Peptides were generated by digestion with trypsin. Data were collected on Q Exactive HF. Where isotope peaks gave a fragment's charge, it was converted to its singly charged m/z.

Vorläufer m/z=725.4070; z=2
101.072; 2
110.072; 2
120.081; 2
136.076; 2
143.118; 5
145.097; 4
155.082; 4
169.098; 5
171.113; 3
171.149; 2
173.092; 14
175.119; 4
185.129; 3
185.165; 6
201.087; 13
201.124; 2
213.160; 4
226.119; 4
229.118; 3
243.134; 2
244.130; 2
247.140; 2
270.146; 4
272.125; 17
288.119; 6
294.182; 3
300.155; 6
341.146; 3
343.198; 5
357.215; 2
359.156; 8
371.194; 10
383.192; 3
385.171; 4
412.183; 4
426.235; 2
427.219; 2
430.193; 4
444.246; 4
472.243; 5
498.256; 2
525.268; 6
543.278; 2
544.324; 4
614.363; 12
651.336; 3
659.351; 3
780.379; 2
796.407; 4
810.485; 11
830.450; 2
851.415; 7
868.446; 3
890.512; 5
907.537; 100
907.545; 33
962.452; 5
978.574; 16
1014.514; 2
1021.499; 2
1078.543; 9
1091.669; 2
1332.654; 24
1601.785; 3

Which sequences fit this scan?
  ATADLAPPVPAAVTR | very high, 99%

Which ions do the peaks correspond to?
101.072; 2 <?>
110.072; 2 <?>
120.081; 2 <?>
136.076; 2 <?>
143.118; 5 <AV-CO internal>
145.097; 4 <a_2>
155.082; 4 <b_2-H2O>
169.098; 5 <AP internal>
171.113; 3 <AV internal>
171.149; 2 <?>
173.092; 14 <b_2>
175.119; 4 <y_1>
185.129; 3 <LA internal>
185.165; 6 <?>
201.087; 13 <?>
201.124; 2 <VT internal>
213.160; 4 <?>
226.119; 4 <b_3-H2O>
229.118; 3 <DL internal>
243.134; 2 <?>
244.130; 2 <b_3>
247.140; 2 <?>
270.146; 4 <?>
272.125; 17 <?>
288.119; 6 <TAD internal>
294.182; 3 <PPV internal>
300.155; 6 <ADL internal>
341.146; 3 <b_4-H2O>
343.198; 5 <AAVT internal>
357.215; 2 <?>
359.156; 8 <b_4>
371.194; 10 <ADLA internal>
383.192; 3 <?>
385.171; 4 <?>
412.183; 4 <?>
426.235; 2 <?>
427.219; 2 <?>
430.193; 4 <?>
444.246; 4 <a_5>
472.243; 5 <b_5>
498.256; 2 <?>
525.268; 6 <b_6-H2O>
543.278; 2 <b_6>
544.324; 4 <?>
614.363; 12 <y_6>
651.336; 3 <?>
659.351; 3 <?>
780.379; 2 <?>
796.407; 4 <?>
810.485; 11 <y_8>
830.450; 2 <?>
851.415; 7 <?>
868.446; 3 <?>
890.512; 5 <y_9-NH3>
907.537; 100 <y_9>
907.545; 33 <?>
962.452; 5 <?>
978.574; 16 <y_10>
1014.514; 2 <?>
1021.499; 2 <?>
1078.543; 9 <?>
1091.669; 2 <y_11>
1332.654; 24 <?>
1601.785; 3 <?>

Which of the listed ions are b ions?
b2, b3, b4, b5 and b6.

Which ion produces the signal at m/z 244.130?
The peak at m/z 244.130 is the ion b_3, which here means the first 3 residues (ATA), charge 1+.